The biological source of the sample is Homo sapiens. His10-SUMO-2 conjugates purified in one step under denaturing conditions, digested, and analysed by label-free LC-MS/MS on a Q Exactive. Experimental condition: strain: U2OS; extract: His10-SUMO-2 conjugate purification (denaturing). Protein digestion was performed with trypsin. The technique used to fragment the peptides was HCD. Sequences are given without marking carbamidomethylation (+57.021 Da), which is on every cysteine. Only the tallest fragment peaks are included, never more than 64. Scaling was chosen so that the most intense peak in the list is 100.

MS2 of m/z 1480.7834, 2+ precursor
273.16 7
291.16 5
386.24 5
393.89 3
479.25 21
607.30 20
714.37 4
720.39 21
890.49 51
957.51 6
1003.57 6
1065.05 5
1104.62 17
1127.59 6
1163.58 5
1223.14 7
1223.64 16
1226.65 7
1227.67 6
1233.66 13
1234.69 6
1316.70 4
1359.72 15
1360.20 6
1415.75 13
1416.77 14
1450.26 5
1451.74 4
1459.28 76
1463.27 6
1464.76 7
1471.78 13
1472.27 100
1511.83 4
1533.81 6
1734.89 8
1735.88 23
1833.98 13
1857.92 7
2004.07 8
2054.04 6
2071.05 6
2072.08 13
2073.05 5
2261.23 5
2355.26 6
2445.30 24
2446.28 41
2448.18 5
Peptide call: (carb)-SLSGKPSGSLGIVSNNSVETIGLLQSTSGK
Certainty: firm
Theoretical neutral mass: 2959.5462 Da
Precursor mass error: +2.0 ppm
Protein: Zinc finger protein 281 (ZNF281, Q9Y2X9)
Protein's organism: Homo sapiens
Measured neutral mass: 2959.552 Da
Stretches of unproven order: L2-K5, P6-S7, G8-L10, G11-I12, S14-N15, N16-V18, G22-L23, S26-T27, S28-K30
Peaks accounted for:
ion	m/z
y3	291.16
y5	479.25
y6	607.30
y7	720.39
y9	890.49
y10	1003.57
y11	1104.62
y12	1233.66
y15	1533.81
y17	1734.89
y18	1833.98
y20	2004.07
y23	2261.23
y25	2445.30
y25++	1223.14
y29++	1415.75
b10	957.51
b12	1127.59
b13	1226.65
b15++	714.37
b21	2071.05
y3-H2O	273.16
b21-NH3	2054.04
precursor-H2O++	1471.78
precursor-NH3++	1472.27
LSGK internal	386.24
y25++ isotope	1223.64
y25 isotope	2446.28